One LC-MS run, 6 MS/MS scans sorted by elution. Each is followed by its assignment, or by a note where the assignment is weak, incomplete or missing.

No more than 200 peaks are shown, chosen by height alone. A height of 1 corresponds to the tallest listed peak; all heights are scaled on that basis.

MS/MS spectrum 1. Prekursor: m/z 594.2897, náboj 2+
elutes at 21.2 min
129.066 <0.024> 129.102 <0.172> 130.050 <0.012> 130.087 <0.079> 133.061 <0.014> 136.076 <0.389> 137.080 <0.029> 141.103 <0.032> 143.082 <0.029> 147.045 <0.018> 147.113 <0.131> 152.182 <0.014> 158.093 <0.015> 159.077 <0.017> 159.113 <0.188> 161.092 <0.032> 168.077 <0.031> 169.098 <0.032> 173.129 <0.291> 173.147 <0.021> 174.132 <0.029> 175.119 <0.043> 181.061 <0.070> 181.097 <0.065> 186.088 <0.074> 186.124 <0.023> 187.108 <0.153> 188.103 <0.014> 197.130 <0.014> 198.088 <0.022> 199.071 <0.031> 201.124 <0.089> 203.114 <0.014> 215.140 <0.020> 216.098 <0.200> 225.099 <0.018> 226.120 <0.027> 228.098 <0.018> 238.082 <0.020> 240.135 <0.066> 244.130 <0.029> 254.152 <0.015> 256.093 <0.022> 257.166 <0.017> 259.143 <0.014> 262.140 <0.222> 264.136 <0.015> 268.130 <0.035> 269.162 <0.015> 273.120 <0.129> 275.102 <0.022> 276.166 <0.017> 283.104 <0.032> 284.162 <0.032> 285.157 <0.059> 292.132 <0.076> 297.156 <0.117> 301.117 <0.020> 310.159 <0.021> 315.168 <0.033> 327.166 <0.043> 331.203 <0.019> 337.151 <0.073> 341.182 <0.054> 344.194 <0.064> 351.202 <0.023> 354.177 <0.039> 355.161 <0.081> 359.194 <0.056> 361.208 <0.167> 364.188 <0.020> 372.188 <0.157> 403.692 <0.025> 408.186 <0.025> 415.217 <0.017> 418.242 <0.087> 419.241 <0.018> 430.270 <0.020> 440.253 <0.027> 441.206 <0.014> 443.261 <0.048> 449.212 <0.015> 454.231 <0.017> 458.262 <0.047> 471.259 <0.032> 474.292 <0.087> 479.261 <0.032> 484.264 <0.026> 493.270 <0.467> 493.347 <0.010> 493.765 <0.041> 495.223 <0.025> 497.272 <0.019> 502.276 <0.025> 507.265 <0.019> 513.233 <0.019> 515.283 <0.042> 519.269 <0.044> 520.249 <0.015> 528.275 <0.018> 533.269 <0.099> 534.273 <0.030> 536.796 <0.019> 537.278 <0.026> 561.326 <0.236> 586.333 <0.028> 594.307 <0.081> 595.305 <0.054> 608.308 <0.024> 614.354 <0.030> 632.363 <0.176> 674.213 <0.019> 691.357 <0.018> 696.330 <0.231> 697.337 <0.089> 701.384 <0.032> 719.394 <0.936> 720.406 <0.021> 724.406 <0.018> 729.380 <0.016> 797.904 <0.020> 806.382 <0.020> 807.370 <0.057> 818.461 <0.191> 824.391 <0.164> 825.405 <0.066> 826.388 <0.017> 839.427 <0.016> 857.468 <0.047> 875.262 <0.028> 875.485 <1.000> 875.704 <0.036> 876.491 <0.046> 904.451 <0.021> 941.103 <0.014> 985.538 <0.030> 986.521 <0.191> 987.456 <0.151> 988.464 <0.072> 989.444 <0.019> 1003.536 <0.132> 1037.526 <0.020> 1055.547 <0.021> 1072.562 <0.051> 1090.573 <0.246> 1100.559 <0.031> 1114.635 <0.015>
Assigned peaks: imm(Y) at 136.076 | imm(Y) isotope at 137.080 | y1-NH3 at 158.093 | a2 at 173.129 | a2 isotope at 174.132 | y1 at 175.119 | b2 at 201.124 | y2-NH3 at 259.143 | y2 at 276.166 | b3 at 364.188 | y7-H2O++ at 403.692 | y4 at 418.242 | y5 at 533.269 | y5 isotope at 534.273 | y6 at 696.330 | y6 isotope at 697.337 | y7-H2O at 806.382 | y7-NH3 at 807.370 | y7 at 824.391 | y8 at 987.456 | y8 isotope at 988.464
Rank 1: SLYQYDAATR (very likely)
Calculated monoisotopic mass: 1186.5619 Da
Precursor error: +2.5 ppm
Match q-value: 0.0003

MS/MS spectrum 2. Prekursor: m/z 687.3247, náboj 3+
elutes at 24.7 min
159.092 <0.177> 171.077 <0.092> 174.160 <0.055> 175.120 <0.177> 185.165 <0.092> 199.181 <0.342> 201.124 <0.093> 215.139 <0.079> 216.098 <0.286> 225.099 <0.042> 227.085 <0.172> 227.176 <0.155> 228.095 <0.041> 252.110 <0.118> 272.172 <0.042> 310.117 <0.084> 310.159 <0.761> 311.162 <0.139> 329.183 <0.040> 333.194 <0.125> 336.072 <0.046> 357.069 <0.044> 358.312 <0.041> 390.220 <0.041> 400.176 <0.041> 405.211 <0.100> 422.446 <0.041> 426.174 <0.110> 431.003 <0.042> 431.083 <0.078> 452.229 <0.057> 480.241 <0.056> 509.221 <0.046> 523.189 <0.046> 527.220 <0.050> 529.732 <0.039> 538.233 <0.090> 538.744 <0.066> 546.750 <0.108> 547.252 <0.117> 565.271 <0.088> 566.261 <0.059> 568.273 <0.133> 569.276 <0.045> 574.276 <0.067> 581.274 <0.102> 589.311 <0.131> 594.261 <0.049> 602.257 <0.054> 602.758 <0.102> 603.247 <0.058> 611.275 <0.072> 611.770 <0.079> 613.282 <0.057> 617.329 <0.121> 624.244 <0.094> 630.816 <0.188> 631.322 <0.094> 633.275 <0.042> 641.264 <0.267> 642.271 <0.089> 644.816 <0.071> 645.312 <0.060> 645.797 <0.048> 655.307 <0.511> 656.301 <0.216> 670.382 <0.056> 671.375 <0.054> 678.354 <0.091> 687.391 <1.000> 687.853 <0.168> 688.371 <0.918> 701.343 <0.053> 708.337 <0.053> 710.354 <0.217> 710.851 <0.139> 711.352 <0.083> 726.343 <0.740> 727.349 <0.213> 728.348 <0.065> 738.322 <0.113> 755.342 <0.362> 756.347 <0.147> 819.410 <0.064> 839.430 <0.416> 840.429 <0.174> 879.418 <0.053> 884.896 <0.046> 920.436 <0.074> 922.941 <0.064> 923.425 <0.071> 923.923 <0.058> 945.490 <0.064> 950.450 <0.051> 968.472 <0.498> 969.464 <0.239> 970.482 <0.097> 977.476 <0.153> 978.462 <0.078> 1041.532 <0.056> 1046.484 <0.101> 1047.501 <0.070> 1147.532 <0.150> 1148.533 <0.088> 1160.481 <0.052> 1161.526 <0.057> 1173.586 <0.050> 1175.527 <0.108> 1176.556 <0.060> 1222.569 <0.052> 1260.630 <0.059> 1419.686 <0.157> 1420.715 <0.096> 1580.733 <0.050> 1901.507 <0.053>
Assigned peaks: y1 at 175.120 | b2 at 216.098 | y3 at 405.211 | int. NSSH at 426.174 | b5 at 527.220 | b8-NH3++ at 538.233 | b8++ at 546.750 | b8++ isotope at 547.252 | y4 at 568.273 | y4 isotope at 569.276 | int. PK(bio)E at 581.274 | b9-NH3++ at 602.758 | b9++ at 611.275 | b6-NH3 at 624.244 | b6 at 641.264 | b6 isotope at 642.271 | y5 at 655.307 | y10-H2O++ at 701.343 | y6-H2O at 708.337 | y10++ at 710.354 | y10++ isotope at 710.851 | y10++ 2nd isotope at 711.352 | y6 at 726.343 | y6 isotope at 727.349 | y6 2nd isotope at 728.348 | b7 at 738.322 | y7 at 839.430 | y7 isotope at 840.429 | y13++ at 879.418 | y14++ at 922.941 | y8-H2O at 950.450 | y8 at 968.472 | y10 at 1419.686
Rank 1: TNSSHNPK(bio)ELASYTER (very likely)
Calculated monoisotopic mass: 2058.9429 Da
Precursor error: +4.5 ppm
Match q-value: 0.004

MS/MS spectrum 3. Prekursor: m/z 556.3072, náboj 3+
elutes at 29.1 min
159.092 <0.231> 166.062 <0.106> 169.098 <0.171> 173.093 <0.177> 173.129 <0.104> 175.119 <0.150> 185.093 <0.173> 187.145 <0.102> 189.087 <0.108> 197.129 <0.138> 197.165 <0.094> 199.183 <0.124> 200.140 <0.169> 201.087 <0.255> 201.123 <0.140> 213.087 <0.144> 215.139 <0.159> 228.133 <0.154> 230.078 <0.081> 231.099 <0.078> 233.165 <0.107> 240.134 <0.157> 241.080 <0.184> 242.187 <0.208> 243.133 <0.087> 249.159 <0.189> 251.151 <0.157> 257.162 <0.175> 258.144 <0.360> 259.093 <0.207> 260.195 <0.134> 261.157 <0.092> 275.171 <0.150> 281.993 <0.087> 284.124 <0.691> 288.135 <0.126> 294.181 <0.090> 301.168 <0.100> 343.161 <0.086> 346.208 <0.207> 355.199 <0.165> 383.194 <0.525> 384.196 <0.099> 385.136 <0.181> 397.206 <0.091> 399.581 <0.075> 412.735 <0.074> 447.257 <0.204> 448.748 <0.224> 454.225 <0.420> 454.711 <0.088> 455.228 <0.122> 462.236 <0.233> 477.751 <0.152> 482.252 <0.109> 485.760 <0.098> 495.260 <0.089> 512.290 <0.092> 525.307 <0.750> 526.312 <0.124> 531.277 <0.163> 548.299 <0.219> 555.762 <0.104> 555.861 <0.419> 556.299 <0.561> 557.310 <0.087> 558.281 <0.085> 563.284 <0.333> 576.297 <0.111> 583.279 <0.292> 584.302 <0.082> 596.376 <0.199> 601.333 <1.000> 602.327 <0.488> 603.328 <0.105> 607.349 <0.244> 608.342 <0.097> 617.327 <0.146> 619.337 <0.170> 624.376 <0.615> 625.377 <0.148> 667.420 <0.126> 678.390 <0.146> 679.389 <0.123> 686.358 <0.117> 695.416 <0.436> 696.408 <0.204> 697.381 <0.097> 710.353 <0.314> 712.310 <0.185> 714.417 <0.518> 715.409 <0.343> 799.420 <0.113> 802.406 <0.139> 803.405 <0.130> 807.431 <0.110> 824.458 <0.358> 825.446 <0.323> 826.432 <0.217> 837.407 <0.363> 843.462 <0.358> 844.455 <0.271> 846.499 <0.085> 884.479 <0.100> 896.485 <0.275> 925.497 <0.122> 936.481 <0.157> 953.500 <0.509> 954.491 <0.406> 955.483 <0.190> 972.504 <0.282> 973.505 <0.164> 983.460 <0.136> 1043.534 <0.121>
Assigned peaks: nothing assigned
Rank 1: none found

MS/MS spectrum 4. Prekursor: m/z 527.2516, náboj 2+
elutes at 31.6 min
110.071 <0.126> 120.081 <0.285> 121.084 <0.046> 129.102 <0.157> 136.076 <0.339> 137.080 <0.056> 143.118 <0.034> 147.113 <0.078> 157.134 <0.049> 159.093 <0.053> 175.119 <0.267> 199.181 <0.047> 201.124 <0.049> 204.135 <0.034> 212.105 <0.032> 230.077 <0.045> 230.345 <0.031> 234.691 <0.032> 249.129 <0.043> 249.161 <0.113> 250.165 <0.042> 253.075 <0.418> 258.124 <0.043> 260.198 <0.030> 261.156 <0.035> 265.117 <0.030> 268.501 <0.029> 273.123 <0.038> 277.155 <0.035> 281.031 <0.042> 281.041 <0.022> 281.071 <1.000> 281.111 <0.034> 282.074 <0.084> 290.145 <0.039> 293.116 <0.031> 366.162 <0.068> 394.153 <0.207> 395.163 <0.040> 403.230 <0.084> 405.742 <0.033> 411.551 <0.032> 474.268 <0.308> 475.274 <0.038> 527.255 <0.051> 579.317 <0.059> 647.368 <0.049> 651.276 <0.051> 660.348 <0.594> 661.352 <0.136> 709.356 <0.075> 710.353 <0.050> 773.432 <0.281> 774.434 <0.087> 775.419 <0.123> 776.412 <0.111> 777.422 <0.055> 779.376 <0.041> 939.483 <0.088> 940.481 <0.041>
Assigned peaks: imm(H) at 110.071 | imm(W) at 159.093 | y1 at 175.119 | a2 at 253.075 | int. WA at 258.124 | y2-NH3 at 273.123 | b2 at 281.071 | b2 isotope at 282.074 | y2 at 290.145 | a3 at 366.162 | b3 at 394.153 | y3 at 403.230 | y4 at 474.268 | y4 isotope at 475.274 | b5 at 651.276 | y5 at 660.348 | y5 isotope at 661.352 | y6 at 773.432 | y6 isotope at 774.434
Rank 1: C(pyrocam)HLWALDR (likely)

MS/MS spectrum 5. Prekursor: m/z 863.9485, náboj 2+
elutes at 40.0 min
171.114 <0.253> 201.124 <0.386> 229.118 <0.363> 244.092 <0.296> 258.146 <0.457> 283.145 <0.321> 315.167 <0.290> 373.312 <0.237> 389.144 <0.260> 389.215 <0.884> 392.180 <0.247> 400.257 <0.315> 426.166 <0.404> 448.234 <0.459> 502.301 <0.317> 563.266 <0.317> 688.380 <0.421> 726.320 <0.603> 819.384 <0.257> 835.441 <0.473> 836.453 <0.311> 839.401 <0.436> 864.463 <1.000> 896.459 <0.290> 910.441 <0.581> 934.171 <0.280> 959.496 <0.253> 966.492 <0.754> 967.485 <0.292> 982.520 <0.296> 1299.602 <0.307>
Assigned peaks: b2 at 171.114 | b3 at 258.146 | b4 at 315.167 | y3 at 389.215 | y4 at 502.301 | y5 at 688.380 | y6 at 835.441 | y7 at 982.520
Rank 1: IGSGLDTTFFWINQK (near certain)
Calculated monoisotopic mass: 1725.8726 Da
Precursor error: +5.7 ppm
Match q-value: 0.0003

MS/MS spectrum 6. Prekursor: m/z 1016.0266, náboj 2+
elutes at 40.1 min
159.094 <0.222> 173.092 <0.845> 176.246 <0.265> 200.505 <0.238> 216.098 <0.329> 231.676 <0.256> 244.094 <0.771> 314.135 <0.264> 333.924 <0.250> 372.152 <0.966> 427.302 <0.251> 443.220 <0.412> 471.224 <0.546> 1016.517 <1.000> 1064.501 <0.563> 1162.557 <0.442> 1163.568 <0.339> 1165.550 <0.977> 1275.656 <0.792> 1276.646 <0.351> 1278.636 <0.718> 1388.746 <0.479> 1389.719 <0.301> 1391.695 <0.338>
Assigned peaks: y2 at 173.092 | a2 at 216.098 | b2 at 244.094 | b4 at 372.152 | b5 at 471.224 | b12 at 1275.656 | b13 at 1389.719
Rank 1: NEAGVPMVNLLHNENIIPG (likely)

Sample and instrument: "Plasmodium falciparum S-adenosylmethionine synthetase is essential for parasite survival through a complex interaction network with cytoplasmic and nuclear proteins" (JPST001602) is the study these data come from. The sample: organism: Plasmodium falciparum; strain: NF54; extract: streptavidin pull-down of biotinylated proteins; method: nanoLC-MS/MS Orbitrap Exploris 480 DDA positive mode. The digest was prepared with trypsin. Fragmentation was carried out by HCD.